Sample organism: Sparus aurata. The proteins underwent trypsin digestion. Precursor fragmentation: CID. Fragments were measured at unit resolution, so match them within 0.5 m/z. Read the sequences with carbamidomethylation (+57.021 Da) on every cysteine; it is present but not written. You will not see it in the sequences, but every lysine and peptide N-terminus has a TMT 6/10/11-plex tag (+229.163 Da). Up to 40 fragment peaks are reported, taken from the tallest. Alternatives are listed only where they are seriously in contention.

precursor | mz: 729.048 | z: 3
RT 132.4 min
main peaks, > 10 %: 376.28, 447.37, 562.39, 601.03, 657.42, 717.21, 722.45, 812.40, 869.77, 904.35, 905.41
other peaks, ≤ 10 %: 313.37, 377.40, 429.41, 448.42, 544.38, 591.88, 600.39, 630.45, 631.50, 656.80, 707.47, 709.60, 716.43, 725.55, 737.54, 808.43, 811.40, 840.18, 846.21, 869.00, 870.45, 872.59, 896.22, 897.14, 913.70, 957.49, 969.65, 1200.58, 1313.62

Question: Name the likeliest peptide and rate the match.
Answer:
1) EQVEEINELFYDAK	99%

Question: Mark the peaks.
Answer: 376.28 [y1] | 377.40 [y1 M+1] | 447.37 [y2] | 448.42 [y2 M+1] | 544.38 [y3-H2O] | 562.39 [y3] | 591.88 [b8-H2O++] | 601.03 [b8++] | 657.42 [b9++] | 707.47 [y4-H2O] | 725.55 [y4] | 812.40 [b11++] | 869.77 [b12++] | 872.59 [y5] | 905.41 [b13++] | 957.49 [b6] | 1200.58 [b8] | 1313.62 [b9]